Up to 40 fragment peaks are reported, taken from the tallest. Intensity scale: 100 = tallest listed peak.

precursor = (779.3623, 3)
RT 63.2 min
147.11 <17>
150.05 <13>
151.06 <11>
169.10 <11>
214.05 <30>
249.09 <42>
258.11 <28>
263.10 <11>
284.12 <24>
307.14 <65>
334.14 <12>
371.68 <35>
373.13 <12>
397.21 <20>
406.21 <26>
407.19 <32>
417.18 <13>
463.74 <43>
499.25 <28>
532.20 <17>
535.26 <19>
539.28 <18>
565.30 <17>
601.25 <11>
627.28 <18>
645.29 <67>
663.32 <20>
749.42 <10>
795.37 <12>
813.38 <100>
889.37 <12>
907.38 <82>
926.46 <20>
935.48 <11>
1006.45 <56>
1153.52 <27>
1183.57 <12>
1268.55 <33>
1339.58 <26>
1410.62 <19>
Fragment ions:
147.11,y1 +K
307.14,y2 +C(+57.02)
406.21,y3 +V
535.26,y4 +E
907.38,y7 +EDQ
1006.45,y8 +V
1153.52,y9 +F
1268.55,y10 +D
1339.58,y11 +A
1410.62,y12 +A
249.09,b2 +TM(+15.99)
417.18,b4 +PA
532.20,b5 +D
645.29,b6 +L
813.38,b8 +PA
926.46,b9 +I
1183.57,b12 +AAD
889.37,y7-H2O
627.28,b6-H2O
795.37,b8-H2O
169.10,int(PA)
258.11,int(QE)
263.10,int(DF)
284.12,int(PAD)
334.14,int(ADF)
373.13,int(EDQ)
397.21,int(PADL)
539.28,int(PAIAAD)
565.30,int(PADLPA)
Putative IDs:
1. TM(+15.99)PADLPAIAADFVEDQEVC(+57.02)K (firm)
Modified residues: oxidation on M2 and carbamidomethylation on C20
Formula: C100H158N24O36S2
Theoretical neutral mass: 2335.0712 Da
Mass error: -2.6 ppm
Explained intensity: 77%
Backbone bonds with an ion: 15 of 20
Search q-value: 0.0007
Protein match: Albumin (Alb, P07724)
Position in protein: 321-341
Taxon: Mus musculus
Neutral mass: 2335.065 Da

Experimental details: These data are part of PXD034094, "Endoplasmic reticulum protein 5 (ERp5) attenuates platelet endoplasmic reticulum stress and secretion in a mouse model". The origin of the sample is Mus musculus. Proteolysis was carried out with trypsin. Instrument: Q Exactive HF; fragmentation: HCD.